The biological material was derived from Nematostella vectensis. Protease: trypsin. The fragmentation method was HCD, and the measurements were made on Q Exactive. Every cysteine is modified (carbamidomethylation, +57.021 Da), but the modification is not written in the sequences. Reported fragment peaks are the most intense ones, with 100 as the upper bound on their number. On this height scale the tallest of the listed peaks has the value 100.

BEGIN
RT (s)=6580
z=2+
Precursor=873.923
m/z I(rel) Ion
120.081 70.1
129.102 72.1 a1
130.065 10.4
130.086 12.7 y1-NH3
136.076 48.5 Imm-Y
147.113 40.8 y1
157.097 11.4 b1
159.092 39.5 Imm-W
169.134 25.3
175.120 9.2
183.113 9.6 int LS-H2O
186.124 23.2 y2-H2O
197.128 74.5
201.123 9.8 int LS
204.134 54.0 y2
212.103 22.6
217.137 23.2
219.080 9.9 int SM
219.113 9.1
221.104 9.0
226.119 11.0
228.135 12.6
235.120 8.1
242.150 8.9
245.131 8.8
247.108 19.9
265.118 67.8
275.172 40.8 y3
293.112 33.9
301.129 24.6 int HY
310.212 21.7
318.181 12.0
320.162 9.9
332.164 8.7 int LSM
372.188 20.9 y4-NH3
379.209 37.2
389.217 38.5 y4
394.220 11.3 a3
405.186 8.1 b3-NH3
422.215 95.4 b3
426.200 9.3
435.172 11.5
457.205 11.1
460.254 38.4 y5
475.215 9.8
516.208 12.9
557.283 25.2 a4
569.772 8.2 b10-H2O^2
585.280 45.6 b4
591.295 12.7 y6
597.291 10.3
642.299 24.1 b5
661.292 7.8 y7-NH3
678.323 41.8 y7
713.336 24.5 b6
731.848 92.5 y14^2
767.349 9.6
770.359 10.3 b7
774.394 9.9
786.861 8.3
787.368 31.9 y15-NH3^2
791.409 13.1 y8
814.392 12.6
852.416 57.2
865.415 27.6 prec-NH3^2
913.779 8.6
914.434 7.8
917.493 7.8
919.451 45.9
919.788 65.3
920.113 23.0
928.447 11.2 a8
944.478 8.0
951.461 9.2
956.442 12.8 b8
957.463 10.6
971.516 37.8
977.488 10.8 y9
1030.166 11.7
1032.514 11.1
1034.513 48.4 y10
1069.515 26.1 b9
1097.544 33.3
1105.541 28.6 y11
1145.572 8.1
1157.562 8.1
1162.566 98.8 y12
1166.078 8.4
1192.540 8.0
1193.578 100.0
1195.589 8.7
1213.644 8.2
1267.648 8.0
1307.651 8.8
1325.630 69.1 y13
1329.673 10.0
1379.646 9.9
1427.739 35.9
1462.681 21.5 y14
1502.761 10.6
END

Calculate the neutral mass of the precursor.
A neutral mass of 1745.831 Da follows from (m/z − 1.00728) × 2.

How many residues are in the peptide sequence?
16 residues long.

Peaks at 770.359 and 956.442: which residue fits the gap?
The spacing of 186.083 matches tryptophan (W), whose residue mass is 186.079.

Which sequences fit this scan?
[+43.0058]-LQHYGAGWLSMANAGK 90%

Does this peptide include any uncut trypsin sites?
It has none.